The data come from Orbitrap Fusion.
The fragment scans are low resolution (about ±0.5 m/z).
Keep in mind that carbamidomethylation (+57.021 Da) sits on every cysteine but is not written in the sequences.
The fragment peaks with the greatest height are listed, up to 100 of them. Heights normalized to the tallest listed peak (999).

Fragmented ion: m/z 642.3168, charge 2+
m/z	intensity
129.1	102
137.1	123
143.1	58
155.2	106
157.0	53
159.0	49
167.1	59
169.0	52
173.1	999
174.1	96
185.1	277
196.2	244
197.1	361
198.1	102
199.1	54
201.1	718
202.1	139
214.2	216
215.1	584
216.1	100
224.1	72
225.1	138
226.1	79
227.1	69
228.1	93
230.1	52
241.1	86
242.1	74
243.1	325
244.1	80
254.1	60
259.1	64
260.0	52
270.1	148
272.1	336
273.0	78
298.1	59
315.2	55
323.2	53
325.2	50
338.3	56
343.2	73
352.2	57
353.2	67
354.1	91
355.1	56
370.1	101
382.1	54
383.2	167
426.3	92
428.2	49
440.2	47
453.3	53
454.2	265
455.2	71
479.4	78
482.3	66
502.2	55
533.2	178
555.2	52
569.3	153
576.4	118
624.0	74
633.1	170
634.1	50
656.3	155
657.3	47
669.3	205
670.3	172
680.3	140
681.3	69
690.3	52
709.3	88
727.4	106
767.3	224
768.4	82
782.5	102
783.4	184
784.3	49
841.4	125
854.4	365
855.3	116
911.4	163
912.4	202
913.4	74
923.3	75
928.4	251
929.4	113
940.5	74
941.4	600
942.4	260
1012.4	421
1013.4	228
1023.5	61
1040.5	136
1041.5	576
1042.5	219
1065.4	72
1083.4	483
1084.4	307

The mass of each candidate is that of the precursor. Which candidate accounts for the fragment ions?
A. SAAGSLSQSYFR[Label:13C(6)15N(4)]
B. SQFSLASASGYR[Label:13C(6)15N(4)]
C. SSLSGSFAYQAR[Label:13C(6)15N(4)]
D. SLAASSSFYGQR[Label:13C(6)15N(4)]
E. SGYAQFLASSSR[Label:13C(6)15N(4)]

D (SLAASSSFYGQR[Label:13C(6)15N(4)]).

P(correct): 0.98
Identified fragments: y1-H2O = 167.1 | a2 = 173.1 | y1 = 185.1 | b2 = 201.1 | b3-H2O = 254.1 | b3 = 272.1 | a4 = 315.2 | b4-H2O = 325.2 | b4 = 343.2 | y3-H2O = 352.2 | y3-NH3 = 353.2 | y3 = 370.1 | y4 = 533.2 | y5 = 680.3 | y5 M+1 = 681.3 | y6 = 767.3 | y6 M+1 = 768.4 | y7 = 854.4 | y7 M+1 = 855.3 | y8-H2O = 923.3 | y8 = 941.4 | y8 M+1 = 942.4 | y9 = 1012.4 | y9 M+1 = 1013.4 | y10-H2O = 1065.4 | y10 = 1083.4 | y10 M+1 = 1084.4